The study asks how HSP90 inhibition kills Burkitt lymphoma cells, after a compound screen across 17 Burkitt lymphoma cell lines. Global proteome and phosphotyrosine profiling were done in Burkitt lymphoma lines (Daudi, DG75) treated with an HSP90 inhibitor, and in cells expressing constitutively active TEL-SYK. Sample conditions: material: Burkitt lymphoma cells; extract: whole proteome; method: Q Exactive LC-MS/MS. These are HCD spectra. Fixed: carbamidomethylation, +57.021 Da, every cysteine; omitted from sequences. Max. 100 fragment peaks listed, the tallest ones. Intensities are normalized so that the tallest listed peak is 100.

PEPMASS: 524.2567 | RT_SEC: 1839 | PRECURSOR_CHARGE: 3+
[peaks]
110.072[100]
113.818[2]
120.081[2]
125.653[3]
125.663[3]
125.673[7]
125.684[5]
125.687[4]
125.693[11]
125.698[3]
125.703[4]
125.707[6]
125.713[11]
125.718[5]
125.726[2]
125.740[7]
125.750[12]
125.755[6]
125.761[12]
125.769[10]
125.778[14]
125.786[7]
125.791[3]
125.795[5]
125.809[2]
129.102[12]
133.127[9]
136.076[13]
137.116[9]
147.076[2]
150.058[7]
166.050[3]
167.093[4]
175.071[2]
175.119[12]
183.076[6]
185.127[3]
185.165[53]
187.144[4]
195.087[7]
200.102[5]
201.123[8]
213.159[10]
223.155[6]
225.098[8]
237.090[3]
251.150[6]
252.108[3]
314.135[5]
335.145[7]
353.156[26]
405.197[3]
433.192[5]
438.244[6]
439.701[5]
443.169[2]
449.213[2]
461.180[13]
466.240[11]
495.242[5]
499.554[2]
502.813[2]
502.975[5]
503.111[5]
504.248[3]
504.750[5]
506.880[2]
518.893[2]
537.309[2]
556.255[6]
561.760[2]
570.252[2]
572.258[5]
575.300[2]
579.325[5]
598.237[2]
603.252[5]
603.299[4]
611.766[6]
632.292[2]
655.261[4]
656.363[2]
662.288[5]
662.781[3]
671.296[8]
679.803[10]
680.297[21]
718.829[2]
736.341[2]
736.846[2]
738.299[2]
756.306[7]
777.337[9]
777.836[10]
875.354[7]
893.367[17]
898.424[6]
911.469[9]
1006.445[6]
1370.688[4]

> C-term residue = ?
Methionine, M.

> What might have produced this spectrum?
VLTNHIHTGHHSSM
P(correct): 0.99

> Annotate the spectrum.
110.072 is H immonium | 150.058 is y1 | 185.165 is a2 | 213.159 is b2 | 237.090 is y2 | 335.145 is internal TNH-H2O | 353.156 is internal TNH | 433.192 is internal HTGH | 443.169 is y4-H2O | 461.180 is y4 | 466.240 is internal LTNH | 572.258 is y10 2+ | 598.237 is y5 | 655.261 is y6 | 671.296 is y12-NH3 2+ | 679.803 is y12 2+ | 736.341 is y13 2+ | 736.846 is y13 2+ isotope | 738.299 is y7-H2O | 756.306 is y7 | 875.354 is y8-H2O | 893.367 is y8 | 1006.445 is y9

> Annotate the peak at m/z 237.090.
The peak at m/z 237.090 comes from y2, that is, the last 2 residues (SM), charge 1+.

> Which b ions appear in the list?
b2.

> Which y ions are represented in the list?
y1, y2, y4, y5, y6, y7, y8, y9, y10, y12 and y13.

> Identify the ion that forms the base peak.
mz=110.072; ion=H immonium; description=the immonium ion of histidine